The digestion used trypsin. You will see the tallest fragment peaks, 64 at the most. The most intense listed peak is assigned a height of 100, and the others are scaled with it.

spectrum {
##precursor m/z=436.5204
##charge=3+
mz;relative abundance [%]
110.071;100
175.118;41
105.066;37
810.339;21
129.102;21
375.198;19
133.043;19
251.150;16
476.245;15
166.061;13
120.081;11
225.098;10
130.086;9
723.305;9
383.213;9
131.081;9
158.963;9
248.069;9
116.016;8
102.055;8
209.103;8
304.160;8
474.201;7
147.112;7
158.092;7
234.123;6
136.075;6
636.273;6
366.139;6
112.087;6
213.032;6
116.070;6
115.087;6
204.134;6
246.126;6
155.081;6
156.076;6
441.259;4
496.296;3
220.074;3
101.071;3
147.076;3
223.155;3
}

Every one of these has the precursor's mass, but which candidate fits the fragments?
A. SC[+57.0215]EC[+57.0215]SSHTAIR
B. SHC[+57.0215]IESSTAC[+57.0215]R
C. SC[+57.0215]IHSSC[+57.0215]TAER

Choice C, SC[+57.0215]IHSSC[+57.0215]TAER. Matching b and y ions: 2 for A, 3 for B and 9 for C.

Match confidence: high, 99%
Annotated peaks: 102.06 (Imm-E) | 110.07 (Imm-H) | 112.09 (Imm-R-NH3) | 133.04 (Imm-C(cam)) | 158.09 (y1-NH3) | 175.12 (y1) | 220.07 (a2) | 223.16 (internal IH-CO) | 225.10 (internal HS) | 248.07 (b2) | 251.15 (internal IH) | 304.16 (y2) | 375.20 (y3) | 474.20 (y8++) | 476.25 (y4) | 636.27 (y5) | 723.31 (y6) | 810.34 (y7)